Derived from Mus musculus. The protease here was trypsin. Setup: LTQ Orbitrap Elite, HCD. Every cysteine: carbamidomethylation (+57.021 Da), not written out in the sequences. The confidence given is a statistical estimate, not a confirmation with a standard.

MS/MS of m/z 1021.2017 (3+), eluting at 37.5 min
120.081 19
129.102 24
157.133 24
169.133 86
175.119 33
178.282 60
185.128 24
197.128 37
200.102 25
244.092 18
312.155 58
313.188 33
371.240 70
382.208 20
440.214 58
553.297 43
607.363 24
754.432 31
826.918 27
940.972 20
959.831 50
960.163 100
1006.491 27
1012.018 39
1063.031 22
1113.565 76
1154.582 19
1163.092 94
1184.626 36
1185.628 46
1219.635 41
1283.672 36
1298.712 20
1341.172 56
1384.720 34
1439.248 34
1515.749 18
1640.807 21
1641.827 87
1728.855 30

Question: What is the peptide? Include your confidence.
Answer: IAPVDQIVTLMLDHMTNTSNIFHVPVR (99%)

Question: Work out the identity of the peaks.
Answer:
120.081: imm(F)
157.133: a2
169.133: PV-CO internal
175.119: y1
185.128: b2
197.128: PV internal
244.092: DQ internal
312.155: PVD internal
371.240: y3
440.214: PVDQ internal
553.297: PVDQI internal
607.363: y5
754.432: y6
826.918: y14(2+)
940.972: y16(2+)
959.831: y25(3+)
960.163: y25(3+) isotope
1006.491: y17(2+)
1063.031: y18(2+)
1113.565: y19(2+)
1154.582: b21(2+)
1163.092: y20(2+)
1219.635: y21(2+)
1283.672: y11
1341.172: y23(2+)
1384.720: y12
1439.248: y25(2+)
1515.749: y13